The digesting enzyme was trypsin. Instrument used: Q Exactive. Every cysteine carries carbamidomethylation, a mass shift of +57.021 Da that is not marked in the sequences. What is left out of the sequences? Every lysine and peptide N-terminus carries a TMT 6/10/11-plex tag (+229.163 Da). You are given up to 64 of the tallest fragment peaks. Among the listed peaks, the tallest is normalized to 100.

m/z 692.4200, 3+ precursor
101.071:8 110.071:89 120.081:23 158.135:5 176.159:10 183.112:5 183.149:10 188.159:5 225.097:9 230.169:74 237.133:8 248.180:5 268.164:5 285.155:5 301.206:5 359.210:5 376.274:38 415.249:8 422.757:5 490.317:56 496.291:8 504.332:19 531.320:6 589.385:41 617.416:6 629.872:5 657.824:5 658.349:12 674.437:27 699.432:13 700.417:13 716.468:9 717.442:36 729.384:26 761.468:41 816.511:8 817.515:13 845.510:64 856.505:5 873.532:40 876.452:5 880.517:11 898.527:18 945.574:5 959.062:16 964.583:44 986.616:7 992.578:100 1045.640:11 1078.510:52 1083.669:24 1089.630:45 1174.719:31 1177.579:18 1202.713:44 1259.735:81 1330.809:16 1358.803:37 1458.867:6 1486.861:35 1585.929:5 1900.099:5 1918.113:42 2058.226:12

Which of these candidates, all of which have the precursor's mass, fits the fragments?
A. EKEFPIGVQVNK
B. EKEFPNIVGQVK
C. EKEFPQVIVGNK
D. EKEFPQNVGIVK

Option A.

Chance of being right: 99%
Peak assignments: 376.274 -> y1 | 490.317 -> y2 | 589.385 -> y3 | 717.442 -> y4 | 816.511 -> y5 | 873.532 -> y6 | 986.616 -> y7 | 1083.669 -> y8 | 359.210 -> b1 | 716.468 -> b2 | 845.510 -> b3 | 992.578 -> b4 | 1089.630 -> b5 | 1202.713 -> b6 | 1259.735 -> b7 | 1358.803 -> b8 | 1486.861 -> b9 | 1585.929 -> b10 | 699.432 -> y4-H2O | 700.417 -> y4-NH3 | 856.505 -> y6-NH3 | 817.515 -> a3 | 964.583 -> a4 | 1174.719 -> a6 | 1330.809 -> a8 | 1458.867 -> a9 | 268.164 -> internal PIG | 285.155 -> internal GVQ | 101.071 -> immonium Q | 120.081 -> immonium F | 230.169 -> whole tag